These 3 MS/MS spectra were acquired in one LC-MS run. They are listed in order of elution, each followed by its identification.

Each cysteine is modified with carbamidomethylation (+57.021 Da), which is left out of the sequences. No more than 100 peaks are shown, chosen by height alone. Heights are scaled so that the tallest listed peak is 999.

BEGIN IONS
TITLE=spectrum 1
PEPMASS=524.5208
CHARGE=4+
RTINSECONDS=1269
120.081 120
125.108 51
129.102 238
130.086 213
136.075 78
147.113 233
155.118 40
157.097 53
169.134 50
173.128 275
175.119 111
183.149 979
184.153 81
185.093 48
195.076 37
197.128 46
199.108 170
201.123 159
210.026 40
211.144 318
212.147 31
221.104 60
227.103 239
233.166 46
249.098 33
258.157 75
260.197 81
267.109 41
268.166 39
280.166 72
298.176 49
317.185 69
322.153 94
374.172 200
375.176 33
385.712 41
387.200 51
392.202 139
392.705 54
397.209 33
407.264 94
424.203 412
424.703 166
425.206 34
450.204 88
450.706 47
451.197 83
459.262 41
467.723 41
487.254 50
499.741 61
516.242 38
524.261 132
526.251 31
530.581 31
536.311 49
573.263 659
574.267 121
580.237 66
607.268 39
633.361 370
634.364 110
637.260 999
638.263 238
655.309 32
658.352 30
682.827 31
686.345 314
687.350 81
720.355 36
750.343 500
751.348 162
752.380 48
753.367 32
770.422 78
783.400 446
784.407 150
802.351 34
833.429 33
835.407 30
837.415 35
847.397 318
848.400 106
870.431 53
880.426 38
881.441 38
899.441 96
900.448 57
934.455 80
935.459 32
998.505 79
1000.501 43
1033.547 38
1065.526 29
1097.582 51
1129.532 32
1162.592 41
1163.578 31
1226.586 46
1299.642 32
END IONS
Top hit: VPEARPNSM[Oxidation]VVEHPEFLK
P(correct): 0.99
Not ruled out: none
Theoretical neutral mass: 2094.0568 Da
Matched intensity: 17%
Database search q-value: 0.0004
Residues whose order the peaks leave open: E3-A4, R5-M9, V10-E12
Labelled peaks: [(120.081, "Imm-F"), (129.102, "y1-18"), (130.086, "y1-17"), (147.113, "y1"), (169.134, "a2"), (197.128, "b2"), (260.197, "y2"), (298.176, "a3"), (317.185, "y5^2"), (385.712, "y6^2"), (397.209, "b4"), (407.264, "y3"), (499.741, "b9^2"), (536.311, "y4"), (633.361, "y5"), (634.364, "y5 iso1"), (770.422, "y6"), (833.429, "b8-18"), (998.505, "y17^2"), (1033.547, "b10-64")]
Looks chimeric with: LSPLGEEM[Oxidation]R, 2+, precursor 524.26. Ions: y1 175.119, b2 201.123, y2 322.153, y3 451.197, y4 580.237, y5 637.260, y6 750.343, y7 847.397

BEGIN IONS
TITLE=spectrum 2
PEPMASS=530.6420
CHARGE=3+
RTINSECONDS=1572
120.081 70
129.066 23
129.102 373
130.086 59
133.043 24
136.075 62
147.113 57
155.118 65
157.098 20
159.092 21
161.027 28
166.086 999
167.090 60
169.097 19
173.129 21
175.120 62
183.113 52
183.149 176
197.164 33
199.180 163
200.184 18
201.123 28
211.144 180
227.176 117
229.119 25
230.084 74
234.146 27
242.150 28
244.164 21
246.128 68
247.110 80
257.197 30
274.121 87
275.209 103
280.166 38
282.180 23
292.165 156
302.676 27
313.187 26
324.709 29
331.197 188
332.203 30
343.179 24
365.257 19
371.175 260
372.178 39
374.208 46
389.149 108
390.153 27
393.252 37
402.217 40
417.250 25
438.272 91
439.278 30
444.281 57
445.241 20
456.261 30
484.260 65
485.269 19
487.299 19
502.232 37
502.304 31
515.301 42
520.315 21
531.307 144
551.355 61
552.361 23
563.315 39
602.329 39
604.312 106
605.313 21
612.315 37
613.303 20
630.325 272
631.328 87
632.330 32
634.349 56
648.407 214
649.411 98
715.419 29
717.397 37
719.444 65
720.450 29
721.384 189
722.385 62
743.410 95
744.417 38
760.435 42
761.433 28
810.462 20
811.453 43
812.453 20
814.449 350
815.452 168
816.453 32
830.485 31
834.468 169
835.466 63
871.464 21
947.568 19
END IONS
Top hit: KICLDLQAPLYKK
P(correct): 0.99
Not ruled out: none
Theoretical neutral mass: 1588.9011 Da
Matched intensity: 28%
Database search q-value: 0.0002
Residues whose order the peaks leave open: K1-C3
Labelled peaks: [(129.102, "y1-18"), (130.086, "y1-17"), (133.043, "Imm-C(cam)"), (136.075, "Imm-Y"), (147.113, "y1"), (257.197, "y2-18"), (275.209, "y2"), (324.709, "y5^2"), (402.217, "b3"), (438.272, "y3"), (439.278, "y3 iso1"), (515.301, "b4"), (551.355, "y4"), (552.361, "y4 iso1"), (602.329, "a5"), (612.315, "b5-18"), (613.303, "b5-17"), (630.325, "b5"), (631.328, "b5 iso1"), (632.330, "b5 iso2"), (648.407, "y5"), (649.411, "y5 iso1"), (715.419, "a6"), (719.444, "y6"), (720.450, "y6 iso1"), (743.410, "b6"), (744.417, "b6 iso1"), (830.485, "y7-17"), (871.464, "b7")]
Looks chimeric with: VM[Oxidation]PICLPSK, 2+, precursor 530.78. Ions: y2 234.146, b2 247.110, y3 331.197, y4 444.281, y5 604.312, y6 717.397, y7 814.449

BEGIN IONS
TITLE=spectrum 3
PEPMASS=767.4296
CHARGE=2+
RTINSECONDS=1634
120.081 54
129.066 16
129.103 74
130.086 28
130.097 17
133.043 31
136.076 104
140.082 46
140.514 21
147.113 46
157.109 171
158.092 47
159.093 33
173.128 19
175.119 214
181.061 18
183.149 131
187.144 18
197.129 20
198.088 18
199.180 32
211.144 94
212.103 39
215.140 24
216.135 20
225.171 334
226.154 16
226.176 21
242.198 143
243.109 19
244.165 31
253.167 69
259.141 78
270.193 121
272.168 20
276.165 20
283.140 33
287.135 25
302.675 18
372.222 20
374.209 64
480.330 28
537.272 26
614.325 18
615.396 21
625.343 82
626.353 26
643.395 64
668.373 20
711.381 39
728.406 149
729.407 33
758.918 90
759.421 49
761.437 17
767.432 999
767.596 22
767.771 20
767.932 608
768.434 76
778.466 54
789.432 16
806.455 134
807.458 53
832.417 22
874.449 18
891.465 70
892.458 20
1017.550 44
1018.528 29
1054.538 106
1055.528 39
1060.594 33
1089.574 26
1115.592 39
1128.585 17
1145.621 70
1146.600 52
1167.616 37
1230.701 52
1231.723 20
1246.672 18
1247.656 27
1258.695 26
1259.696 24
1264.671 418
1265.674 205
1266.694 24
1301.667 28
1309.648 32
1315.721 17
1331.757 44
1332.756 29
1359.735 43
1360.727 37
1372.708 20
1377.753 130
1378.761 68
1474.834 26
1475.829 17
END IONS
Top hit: RIPLYYPNAGLTR
P(correct): 0.99
Not ruled out: none
Theoretical neutral mass: 1532.8463 Da
Matched intensity: 77%
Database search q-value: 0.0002
Residues whose order the peaks leave open: P7-N8, A9-G10
Labelled peaks: [(129.066, "int(AG)"), (136.076, "Imm-Y"), (157.109, "y1-18"), (158.092, "y1-17"), (175.119, "y1"), (183.149, "int(IP-28)"), (187.144, "int(LT-28)"), (197.129, "int(LT-18)"), (211.144, "int(IP)"), (212.103, "int(PN)"), (215.140, "int(LT)"), (242.198, "a2"), (243.109, "int(NAG)"), (253.167, "b2-17"), (259.141, "y2-17"), (270.193, "b2"), (276.165, "y2"), (283.140, "int(PNA)"), (372.222, "y3-17"), (374.209, "int(PLY)"), (480.330, "b4"), (537.272, "int(PLYY)"), (614.325, "y6-17"), (615.396, "a5"), (643.395, "b5"), (711.381, "y7-17"), (728.406, "y7"), (729.407, "y7 iso1"), (758.918, "p-17^2"), (759.421, "p-17^2 iso1"), (767.432, "p^2"), (767.932, "p^2 iso1"), (768.434, "p^2 iso2"), (778.466, "a6"), (789.432, "b6-17"), (806.455, "b6"), (807.458, "b6 iso1"), (874.449, "y8-17"), (891.465, "y8"), (1017.550, "b8"), (1054.538, "y9"), (1128.585, "b10-17"), (1145.621, "b10"), (1167.616, "y10"), (1230.701, "a11"), (1246.672, "y11-18"), (1247.656, "y11-17"), (1258.695, "b11"), (1259.696, "b11 iso1"), (1264.671, "y11"), (1265.674, "y11 iso1"), (1359.735, "b12"), (1360.727, "b12 iso1"), (1377.753, "y12"), (1378.761, "y12 iso1")]

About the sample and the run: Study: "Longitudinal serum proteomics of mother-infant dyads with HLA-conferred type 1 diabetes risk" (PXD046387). Organism of origin: Homo sapiens. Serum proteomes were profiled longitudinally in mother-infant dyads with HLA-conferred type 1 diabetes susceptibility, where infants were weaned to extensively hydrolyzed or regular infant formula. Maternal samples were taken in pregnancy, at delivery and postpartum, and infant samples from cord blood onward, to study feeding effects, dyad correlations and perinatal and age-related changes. Recorded for this sample: material: serum; clinical group: HLA-conferred type 1 diabetes risk; time: time of delivery. The enzyme used for digestion was trypsin. The fragmentation method was HCD, and the measurements were made on Q Exactive HF.